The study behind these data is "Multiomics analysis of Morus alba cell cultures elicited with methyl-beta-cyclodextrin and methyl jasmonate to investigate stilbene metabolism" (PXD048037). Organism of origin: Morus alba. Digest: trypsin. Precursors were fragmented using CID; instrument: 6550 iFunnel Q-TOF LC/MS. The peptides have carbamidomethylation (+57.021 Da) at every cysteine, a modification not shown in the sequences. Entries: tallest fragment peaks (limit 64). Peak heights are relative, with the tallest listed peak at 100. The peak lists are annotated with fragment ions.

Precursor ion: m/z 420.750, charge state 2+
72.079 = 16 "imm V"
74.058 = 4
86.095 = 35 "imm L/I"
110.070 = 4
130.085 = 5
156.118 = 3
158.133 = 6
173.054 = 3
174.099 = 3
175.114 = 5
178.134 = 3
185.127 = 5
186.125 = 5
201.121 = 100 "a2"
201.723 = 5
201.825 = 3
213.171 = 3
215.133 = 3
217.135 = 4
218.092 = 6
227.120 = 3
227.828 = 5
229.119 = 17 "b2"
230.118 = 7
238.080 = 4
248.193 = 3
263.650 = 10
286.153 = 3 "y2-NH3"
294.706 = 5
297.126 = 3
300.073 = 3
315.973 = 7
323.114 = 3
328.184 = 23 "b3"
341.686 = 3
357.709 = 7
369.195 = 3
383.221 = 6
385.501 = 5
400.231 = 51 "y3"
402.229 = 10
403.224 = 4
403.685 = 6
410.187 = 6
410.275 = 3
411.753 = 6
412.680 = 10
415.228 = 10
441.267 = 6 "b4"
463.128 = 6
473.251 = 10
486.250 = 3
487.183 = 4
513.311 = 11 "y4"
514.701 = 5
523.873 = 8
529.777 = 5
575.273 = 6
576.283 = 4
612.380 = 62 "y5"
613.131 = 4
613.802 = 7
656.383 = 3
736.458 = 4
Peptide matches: {"DIVIPQR": 0.55, "none of these": 0.45}
Neutral mass: 839.485 Da